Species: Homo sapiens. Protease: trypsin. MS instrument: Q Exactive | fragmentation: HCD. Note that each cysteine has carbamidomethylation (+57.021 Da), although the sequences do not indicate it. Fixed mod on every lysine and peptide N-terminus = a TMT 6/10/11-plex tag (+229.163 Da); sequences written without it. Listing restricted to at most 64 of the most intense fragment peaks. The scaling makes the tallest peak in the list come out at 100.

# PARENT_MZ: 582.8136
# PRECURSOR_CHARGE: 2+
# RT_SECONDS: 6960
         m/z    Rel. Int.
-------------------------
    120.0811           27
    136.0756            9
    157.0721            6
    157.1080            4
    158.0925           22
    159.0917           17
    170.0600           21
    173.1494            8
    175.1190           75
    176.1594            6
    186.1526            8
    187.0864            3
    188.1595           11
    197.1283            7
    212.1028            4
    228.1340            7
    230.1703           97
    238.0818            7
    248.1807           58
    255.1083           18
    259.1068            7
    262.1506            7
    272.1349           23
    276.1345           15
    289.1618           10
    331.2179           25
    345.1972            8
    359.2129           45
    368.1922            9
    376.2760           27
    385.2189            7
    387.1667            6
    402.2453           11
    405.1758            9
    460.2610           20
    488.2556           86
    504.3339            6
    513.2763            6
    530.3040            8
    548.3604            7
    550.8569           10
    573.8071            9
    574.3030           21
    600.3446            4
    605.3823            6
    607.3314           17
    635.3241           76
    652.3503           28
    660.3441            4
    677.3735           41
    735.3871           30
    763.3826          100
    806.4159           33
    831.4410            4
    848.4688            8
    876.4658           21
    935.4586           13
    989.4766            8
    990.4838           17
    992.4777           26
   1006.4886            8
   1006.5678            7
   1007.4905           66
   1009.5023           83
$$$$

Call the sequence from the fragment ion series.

Given a precursor m/z of 582.8136 and a charge of 2+, the neutral mass equals 1163.613 Da.

The y ions, taken from the C-terminus, build up from water plus a proton (19.018):
y1 175.1190: +156.1012 = R
y2 289.1618: +114.0428 = N
y3 402.2453: +113.0835 = L/I
y4 530.3040: +128.0587 = Q
y5 677.3735: +147.0695 = F
y6 806.4159: +129.0424 = E
What remains between the final y ion and the whole peptide (MH+)? 358.20 = E with the terminal +229.16

b ladder, read from the N-terminal end, beginning with a proton (1.007):
b1 359.2129: +358.2056 = E with the terminal +229.16
b2 488.2556: +129.0427 = E
b3 635.3241: +147.0685 = F
b4 763.3826: +128.0585 = Q
b5 876.4658: +113.0832 = L/I
Subtracting water and the last b ion from MH+: 270.14 = a gap, perhaps N + R

Sequence matched: EEFQLNR (theoretical mass 1163.614 Da). The ladders do not distinguish L from I.

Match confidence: 99%
Ions assigned: y1 at 175.1190 | y2 at 289.1618 | y3 at 402.2453 | y4 at 530.3040 | y5 at 677.3735 | y6 at 806.4159 | b1 at 359.2129 | b2 at 488.2556 | b3 at 635.3241 | b4 at 763.3826 | b5 at 876.4658 | y1-H2O at 157.1080 | y1-NH3 at 158.0925 | y2-NH3 at 272.1349 | y3-NH3 at 385.2189 | y4-NH3 at 513.2763 | y5-NH3 at 660.3441 | a1 at 331.2179 | a2 at 460.2610 | a3 at 607.3314 | a4 at 735.3871 | a5 at 848.4688 | precursor-H2O 2+ at 573.8071 | precursor-NH3 2+ at 574.3030 | int LN at 228.1340 | int FQ at 276.1345 | int EFQ-H2O at 387.1667 | int EFQ at 405.1758 | Imm-F at 120.0811 | intact tag at 230.1703